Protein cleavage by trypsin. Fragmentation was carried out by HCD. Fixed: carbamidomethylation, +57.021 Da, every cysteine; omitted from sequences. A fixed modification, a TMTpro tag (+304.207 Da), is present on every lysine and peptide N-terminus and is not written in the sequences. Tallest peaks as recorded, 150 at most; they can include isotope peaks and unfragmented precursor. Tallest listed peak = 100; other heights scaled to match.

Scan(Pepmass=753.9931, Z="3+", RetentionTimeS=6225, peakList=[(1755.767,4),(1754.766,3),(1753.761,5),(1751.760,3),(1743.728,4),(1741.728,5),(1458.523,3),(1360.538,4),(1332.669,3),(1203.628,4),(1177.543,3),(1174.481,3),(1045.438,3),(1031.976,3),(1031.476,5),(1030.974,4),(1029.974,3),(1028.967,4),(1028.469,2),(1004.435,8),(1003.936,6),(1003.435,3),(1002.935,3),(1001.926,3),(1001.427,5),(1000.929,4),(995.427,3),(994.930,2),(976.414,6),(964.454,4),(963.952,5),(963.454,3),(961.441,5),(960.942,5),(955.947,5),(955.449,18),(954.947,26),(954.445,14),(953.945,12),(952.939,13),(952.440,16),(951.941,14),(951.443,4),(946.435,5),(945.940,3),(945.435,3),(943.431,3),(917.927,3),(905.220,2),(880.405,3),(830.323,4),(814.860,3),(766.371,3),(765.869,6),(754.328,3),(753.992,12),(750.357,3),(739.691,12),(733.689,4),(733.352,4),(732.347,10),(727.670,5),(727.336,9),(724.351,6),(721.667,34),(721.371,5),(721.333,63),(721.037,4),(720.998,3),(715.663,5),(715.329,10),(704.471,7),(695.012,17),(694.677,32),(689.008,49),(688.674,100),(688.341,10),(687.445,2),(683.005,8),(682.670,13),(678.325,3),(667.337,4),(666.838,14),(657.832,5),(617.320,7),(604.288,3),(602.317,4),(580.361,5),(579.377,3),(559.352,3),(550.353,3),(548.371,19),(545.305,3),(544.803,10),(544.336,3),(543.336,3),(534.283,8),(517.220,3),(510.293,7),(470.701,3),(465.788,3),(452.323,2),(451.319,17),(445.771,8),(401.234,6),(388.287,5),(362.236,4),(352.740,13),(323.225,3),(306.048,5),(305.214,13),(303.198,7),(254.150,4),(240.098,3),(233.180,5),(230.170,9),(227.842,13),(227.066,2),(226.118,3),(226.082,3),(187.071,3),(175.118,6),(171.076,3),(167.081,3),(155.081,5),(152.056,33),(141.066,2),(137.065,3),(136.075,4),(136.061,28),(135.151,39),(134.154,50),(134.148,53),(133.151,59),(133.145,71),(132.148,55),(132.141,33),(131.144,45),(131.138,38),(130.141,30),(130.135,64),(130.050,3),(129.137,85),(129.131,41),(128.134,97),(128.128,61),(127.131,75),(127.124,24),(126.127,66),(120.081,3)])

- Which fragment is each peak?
  451.32 = y(1) +K | 548.37 = y(2) +P | 704.47 = y(3) +R | 352.74 = y(3)^2+ | 445.77 = y(5)^2+ +AD | 510.29 = y(6)^2+ +E | 362.24 = b(1) +G | 534.28 = b(3) +GD | 830.32 = b(5) +T[Phospho]D | 687.45 = y(3)-NH3 | 544.80 = y(7)-H3PO4^2+ | 1203.63 = y(8)-H3PO4 | 602.32 = y(8)-H3PO4^2+ | 1332.67 = y(9)-H3PO4 | 666.84 = y(9)-H3PO4^2+ | 724.35 = y(10)-H3PO4^2+ | 814.86 = y(11)-H3PO4^2+ | 1743.73 = y(12)-H3PO4 | 617.32 = b(4)-H3PO4 | 732.35 = b(5)-H3PO4 | 976.41 = b(7)-H3PO4 | 1458.52 = b(11)-H3PO4 | 721.33 = prec-H3PO4^3+ | 753.99 = prec^3+ | 305.21 = cleaved tag | 126.13 = tag reporter | 127.12 = tag reporter | 127.13 = tag reporter | 128.13 = tag reporter | 128.13 = tag reporter | 129.13 = tag reporter | 129.14 = tag reporter | 130.14 = tag reporter | 130.14 = tag reporter | 131.14 = tag reporter | 131.14 = tag reporter | 132.14 = tag reporter | 132.15 = tag reporter | 133.15 = tag reporter | 133.15 = tag reporter | 134.15 = tag reporter | 134.15 = tag reporter | 135.15 = tag reporter | 452.32 = y(1) isotope | 545.31 = y(7)-H3PO4^2+ isotope | 667.34 = y(9)-H3PO4^2+ isotope | 721.67 = prec-H3PO4^3+ isotope | 733.35 = b(5)-H3PO4 isotope | 754.33 = prec^3+ isotope

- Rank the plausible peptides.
  GGDT[Phospho]DEDS[Phospho]EADRPK [0.99]

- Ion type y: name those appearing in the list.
  y1, y2, y3, y5 and y6.

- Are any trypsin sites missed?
  No missed sites.

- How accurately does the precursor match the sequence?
  By calculation the m/z is 753.9936, which means an error of -0.7 ppm.